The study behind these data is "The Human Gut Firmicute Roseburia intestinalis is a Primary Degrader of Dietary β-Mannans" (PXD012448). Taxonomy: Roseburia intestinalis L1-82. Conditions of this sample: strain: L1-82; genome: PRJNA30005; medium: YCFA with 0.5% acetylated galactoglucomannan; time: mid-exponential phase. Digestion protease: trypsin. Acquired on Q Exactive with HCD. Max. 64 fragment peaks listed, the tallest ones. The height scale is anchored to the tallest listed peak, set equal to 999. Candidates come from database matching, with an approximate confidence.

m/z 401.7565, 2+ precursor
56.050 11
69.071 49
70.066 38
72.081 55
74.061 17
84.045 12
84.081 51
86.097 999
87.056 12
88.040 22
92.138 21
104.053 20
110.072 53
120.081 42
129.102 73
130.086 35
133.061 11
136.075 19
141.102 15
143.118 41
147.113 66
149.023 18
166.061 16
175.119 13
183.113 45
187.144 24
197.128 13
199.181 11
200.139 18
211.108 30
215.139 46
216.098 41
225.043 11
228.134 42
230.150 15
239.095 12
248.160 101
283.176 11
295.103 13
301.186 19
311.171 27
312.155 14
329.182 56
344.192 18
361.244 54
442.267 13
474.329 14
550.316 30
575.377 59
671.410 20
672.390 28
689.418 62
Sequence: INTLITK (prob. 99%)
Chemical formula: C36H67N9O11 | Calculated monoisotopic mass: 801.4960 Da | Precursor mass error: +3.0 ppm | Bond coverage: 6 of 6 | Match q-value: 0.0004
Peaks accounted for: imm T at 74.061, imm K-17 at 84.081, imm L/I at 86.097, imm N at 87.056, y1-18 at 129.102, y1-17 at 130.086, y1 at 147.113, int(TL-28) at 187.144, int(TL-18) at 197.128, a2 at 200.139, b2-17 at 211.108, int(TL) at 215.139, int(NT) at 216.098, b2 at 228.134, y2-18 at 230.150, y2 at 248.160, a3 at 301.186, b3-18 at 311.171, b3-17 at 312.155, b3 at 329.182, y3 at 361.244, b4 at 442.267, y4 at 474.329, y5 at 575.377, y6-18 at 671.410, y6-17 at 672.390, y6 at 689.418